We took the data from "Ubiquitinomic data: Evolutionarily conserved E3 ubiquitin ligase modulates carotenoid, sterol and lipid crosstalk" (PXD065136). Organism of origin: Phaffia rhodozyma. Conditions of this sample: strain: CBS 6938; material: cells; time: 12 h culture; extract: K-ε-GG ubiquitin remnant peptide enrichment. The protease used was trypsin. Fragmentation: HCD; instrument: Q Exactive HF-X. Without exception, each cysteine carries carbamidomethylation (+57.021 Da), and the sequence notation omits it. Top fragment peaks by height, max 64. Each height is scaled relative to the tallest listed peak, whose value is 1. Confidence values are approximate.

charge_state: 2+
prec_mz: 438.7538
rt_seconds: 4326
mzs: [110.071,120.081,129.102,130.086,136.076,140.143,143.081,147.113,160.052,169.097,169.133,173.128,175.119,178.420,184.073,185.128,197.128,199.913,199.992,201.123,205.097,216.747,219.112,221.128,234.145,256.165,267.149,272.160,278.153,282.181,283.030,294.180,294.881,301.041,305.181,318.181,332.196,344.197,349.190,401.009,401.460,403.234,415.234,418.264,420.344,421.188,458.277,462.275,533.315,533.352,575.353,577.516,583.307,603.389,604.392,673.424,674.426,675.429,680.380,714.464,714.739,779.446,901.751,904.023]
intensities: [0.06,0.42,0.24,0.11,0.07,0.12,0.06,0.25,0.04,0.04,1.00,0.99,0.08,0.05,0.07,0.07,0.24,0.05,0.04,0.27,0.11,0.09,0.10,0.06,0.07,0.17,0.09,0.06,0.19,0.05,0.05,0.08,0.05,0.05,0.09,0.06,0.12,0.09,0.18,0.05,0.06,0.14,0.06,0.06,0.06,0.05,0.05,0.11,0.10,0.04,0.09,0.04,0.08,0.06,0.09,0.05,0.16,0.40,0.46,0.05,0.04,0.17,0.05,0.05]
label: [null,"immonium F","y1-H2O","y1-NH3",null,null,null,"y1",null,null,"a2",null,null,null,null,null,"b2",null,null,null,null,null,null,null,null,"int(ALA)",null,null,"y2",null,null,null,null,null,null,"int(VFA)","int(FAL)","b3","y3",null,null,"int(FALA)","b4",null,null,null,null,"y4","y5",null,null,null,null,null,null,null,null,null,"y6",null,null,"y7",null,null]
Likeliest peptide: PVFALAMK
Probability: 0.99
PTMs: none
Elemental formula: C42H69N9O9S
Precursor error: -1.0 ppm
Share of listed intensity explained: 48%
Protein match: Probable het-c2 protein (A0A0F7SK21)
Organism: Phaffia rhodozyma
Precursor neutral mass: 875.493 Da